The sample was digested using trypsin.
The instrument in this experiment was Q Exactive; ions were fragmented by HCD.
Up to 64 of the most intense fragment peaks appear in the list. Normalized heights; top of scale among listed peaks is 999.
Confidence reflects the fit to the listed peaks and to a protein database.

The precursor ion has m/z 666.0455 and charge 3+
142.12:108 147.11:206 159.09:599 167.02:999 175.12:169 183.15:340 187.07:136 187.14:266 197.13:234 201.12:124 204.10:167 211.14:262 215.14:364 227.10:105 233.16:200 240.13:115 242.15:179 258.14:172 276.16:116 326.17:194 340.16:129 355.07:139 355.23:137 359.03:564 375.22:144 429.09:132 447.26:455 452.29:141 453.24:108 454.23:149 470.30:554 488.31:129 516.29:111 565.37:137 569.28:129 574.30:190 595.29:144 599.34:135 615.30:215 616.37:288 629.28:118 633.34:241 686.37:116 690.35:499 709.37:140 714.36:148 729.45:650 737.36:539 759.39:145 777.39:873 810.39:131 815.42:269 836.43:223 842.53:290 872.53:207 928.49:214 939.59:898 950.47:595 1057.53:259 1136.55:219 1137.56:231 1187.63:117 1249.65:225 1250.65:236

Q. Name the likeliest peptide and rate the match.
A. LTEVKDELEPLIQLVEK 99%

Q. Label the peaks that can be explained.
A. 147.11 (y1), 187.14 (a2), 197.13 (b2-H2O), 215.14 (b2), 258.14 (y2-H2O), 276.16 (y2), 326.17 (b3-H2O), 355.23 (internal LIQ), 375.22 (y3), 452.29 (internal PLIQ), 470.30 (y8++), 488.31 (y4), 565.37 (internal PLIQL), 569.28 (b10-NH3++), 599.34 (y5-NH3), 616.37 (y5), 686.37 (b6), 729.45 (y6), 815.42 (b7), 842.53 (y7), 928.49 (b8), 939.59 (y8), 1057.53 (b9), 1137.56 (b10-NH3), 1249.65 (b11-H2O), 1250.65 (b11-NH3)